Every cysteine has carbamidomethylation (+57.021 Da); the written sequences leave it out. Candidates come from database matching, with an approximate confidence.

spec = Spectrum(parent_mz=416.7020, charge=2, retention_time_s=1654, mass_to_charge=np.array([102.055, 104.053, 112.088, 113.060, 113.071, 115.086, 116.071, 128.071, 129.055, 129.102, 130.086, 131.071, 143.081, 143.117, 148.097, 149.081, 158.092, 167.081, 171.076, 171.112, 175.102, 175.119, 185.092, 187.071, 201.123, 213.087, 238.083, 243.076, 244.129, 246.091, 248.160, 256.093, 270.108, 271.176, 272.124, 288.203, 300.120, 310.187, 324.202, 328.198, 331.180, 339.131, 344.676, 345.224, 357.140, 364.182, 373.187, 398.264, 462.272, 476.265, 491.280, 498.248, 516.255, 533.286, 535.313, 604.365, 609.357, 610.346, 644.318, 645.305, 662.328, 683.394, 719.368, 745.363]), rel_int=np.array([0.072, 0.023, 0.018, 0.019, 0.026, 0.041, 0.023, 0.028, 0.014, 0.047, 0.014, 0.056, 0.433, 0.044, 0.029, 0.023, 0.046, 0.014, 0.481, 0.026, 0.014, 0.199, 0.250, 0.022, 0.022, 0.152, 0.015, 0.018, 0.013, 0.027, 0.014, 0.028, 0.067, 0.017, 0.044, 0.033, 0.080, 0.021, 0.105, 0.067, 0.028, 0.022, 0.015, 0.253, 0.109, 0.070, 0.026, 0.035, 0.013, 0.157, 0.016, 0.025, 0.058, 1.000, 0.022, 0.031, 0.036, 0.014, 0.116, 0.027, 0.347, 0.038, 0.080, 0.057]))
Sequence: unassigned
Observed mass: 831.389 Da

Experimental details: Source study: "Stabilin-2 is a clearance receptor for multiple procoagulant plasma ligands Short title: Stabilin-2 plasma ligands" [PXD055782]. The sample under study is from Homo sapiens. Sample conditions: material: cultured cells incubated with human plasma; treatment: human plasma and biotin (TurboID proximity labeling); extract: streptavidin pull-down of biotinylated proteins. Proteolysis: trypsin. The spectra come from Q Exactive, and fragmentation was by HCD.